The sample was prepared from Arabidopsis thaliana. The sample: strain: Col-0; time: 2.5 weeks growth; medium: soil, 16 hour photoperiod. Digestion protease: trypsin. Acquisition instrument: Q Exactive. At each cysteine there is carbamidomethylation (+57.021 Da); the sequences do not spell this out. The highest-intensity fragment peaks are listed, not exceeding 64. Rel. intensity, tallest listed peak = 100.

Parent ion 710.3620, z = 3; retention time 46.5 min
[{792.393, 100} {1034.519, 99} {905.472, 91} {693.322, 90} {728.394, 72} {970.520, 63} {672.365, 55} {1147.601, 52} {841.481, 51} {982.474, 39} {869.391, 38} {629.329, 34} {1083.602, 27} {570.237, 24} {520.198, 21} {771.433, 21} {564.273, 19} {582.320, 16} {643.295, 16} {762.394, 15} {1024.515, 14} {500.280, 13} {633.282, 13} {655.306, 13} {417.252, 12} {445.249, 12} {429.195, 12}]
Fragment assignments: y(3) = 417.252; y(4) = 564.273; y(5) = 693.322; y(6) = 792.393; y(7) = 905.472; y(8) = 1034.519; y(9) = 1147.601; b(6) = 643.295; b(8) = 869.391; b(9) = 982.474; y(4)-CH4SO = 500.280; y(5)-CH4SO = 629.329; y(6)-CH4SO = 728.394; y(7)-CH4SO = 841.481; y(8)-CH4SO = 970.520; y(9)-CH4SO = 1083.602; int(DVVD) = 429.195
Proposed peptide: VDVVDDPELLELVEM[Oxidation]ELR
Match confidence: 0.99
Competing matches: none
Modified residues: oxidation on M15
Formula: C92H153N21O34S
Monoisotopic mass: 2128.0610 Da
Precursor error: +1.5 ppm
Intensity explained: 80%
Precursor neutral mass: 2128.064 Da
Residues whose order the peaks leave open: V1-D6, P7-E8, E16-R18